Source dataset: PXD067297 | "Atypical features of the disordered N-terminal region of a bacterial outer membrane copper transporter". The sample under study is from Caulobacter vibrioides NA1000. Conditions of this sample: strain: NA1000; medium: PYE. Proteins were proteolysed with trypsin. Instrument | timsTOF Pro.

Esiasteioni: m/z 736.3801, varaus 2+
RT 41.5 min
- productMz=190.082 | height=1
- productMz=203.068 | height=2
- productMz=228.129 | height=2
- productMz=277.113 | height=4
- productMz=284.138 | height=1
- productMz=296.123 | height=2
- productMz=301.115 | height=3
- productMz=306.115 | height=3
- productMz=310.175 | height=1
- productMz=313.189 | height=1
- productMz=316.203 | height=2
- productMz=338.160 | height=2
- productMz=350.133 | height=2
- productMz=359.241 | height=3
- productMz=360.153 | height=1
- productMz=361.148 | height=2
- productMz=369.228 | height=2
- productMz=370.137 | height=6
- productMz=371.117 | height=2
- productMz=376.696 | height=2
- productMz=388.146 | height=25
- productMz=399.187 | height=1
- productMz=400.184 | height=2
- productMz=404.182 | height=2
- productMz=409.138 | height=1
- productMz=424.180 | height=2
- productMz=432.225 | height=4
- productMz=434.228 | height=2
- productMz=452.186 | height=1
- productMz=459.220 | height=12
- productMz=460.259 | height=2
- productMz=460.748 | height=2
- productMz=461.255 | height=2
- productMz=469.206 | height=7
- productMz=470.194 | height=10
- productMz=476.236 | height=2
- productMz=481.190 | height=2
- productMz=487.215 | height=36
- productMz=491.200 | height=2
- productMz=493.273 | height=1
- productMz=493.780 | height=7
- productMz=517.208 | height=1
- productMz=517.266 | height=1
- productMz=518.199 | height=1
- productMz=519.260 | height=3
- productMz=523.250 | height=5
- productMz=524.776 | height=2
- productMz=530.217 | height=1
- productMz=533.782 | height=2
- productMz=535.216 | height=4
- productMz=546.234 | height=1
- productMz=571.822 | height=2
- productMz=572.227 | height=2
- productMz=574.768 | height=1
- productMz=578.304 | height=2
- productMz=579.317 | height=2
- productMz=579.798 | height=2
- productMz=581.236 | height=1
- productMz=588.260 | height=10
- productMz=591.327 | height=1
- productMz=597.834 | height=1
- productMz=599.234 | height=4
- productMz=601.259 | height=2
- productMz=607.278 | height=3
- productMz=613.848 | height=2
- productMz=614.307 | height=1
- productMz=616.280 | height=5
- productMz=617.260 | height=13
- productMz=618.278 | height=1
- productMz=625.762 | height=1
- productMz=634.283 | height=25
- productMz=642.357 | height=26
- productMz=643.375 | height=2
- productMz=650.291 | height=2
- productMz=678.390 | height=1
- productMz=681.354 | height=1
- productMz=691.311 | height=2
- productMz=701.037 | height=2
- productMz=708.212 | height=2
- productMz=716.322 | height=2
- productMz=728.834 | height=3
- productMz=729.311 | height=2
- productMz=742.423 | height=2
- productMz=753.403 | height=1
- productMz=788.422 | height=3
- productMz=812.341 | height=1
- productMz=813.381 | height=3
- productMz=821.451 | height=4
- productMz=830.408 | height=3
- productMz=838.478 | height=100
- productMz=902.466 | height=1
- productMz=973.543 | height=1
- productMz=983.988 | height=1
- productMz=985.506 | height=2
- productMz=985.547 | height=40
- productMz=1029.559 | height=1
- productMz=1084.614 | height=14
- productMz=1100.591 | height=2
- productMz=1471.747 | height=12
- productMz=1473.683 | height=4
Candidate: SDGQVFPVPADLAR - 90%
Calculated monoisotopic mass: 1470.7467 Da | Mass error: -0.7 ppm | Share of listed intensity explained: 67% | Bond coverage: 6 of 13 | Protein: Acetyl-coenzyme A synthetase (acsA, Q9A2I0) | Position in protein: 3-16 | Protein's organism: Caulobacter vibrioides | Termini: one end was not made by the enzyme | Order not fixed by the main ion series: S1-D2, G3-Q4, P7-V8, P9-D11, L12-R14
Matched peaks:
203.068: b(2)+
301.115: internal DGQ
359.241: y(3)+
360.153: a(4)+
370.137: b(4)-H2O+
371.117: b(4)-NH3+
388.146: b(4)+
400.184: internal DGQV
432.225: internal GQVF
459.220: a(5)+
469.206: b(5)-H2O+
487.215: b(5)+
493.273: y(9)++
597.834: y(11)-H2O++
617.260: b(6)-NH3+
634.283: b(6)+
642.357: y(6)+
813.381: b(8)-NH3+
821.451: y(8)-NH3+
830.408: b(8)+
838.478: y(8)+
985.547: y(9)+
1084.614: y(10)+
1471.747: parent+